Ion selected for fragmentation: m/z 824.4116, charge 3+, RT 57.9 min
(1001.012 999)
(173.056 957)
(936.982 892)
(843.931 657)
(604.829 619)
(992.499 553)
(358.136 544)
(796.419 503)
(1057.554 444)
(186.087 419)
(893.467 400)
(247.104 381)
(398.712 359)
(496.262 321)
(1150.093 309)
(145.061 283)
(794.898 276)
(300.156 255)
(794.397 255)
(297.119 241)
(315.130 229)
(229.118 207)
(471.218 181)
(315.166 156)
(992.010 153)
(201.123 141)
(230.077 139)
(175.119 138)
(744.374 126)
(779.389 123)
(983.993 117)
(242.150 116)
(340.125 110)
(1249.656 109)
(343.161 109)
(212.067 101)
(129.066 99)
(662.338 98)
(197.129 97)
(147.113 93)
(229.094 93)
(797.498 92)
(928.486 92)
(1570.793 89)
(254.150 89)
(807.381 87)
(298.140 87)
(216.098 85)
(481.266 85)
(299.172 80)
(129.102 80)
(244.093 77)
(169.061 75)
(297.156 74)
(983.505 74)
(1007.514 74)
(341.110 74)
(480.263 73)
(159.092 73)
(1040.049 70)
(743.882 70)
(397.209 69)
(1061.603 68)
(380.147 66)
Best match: [Carbamyl]-EGQIQSVVTYDLALDSGRPHSR - 99%
Modified residues: carbamylation on the N-terminus
Formula: C104H167N33O37
Precursor mass error: -2.9 ppm
Protein match: Integrin alpha-M (ITGAM, P11215)
Location: 667-688
Species: Homo sapiens
Measured neutral mass: 2470.213 Da
Residues the ladder does not order: T9-Y10, L12-D15, S16-R18, P19-S21
Assignments: 1001.012 (y18^2+), 173.056 (b1), 936.982 (y17^2+), 843.931 (y15^2+), 604.829 (y11^2+), 992.499 (y18-NH3^2+), 358.136 (b3), 796.419 (y7), 1057.554 (y19^2+), 186.087 (GQ internal), 893.467 (y16^2+), 398.712 (y7^2+), 496.262 (y4), 1150.093 (y21^2+), 145.061 (a1), 794.898 (y14^2+ 13C), 300.156 (DLA internal), 794.397 (y14^2+), 229.118 (DL internal), 471.218 (b4), 315.166 (QSV internal), 992.010 (y18-H2O^2+), 201.123 (VT internal), 230.077 (b2), 175.119 (y1), 779.389 (y7-NH3), 242.150 (QI internal), 340.125 (b3-H2O), 212.067 (b2-H2O), 662.338 (y12^2+), 216.098 (QS internal), 299.172 (GQI internal), 297.156 (QSV-H2O internal), 341.110 (b3-NH3), 380.147 (TYD internal)

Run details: Sampled organism(s): Homo sapiens. Conditions of this sample: clinical group: histologically normal; time: adult; material: monocytes; extract: basic reversed-phase peptide fractionation; method: basic reversed-phase fractionation, LTQ Orbitrap Elite; fraction: 10. Protein cleavage by trypsin. Fragmentation type: HCD.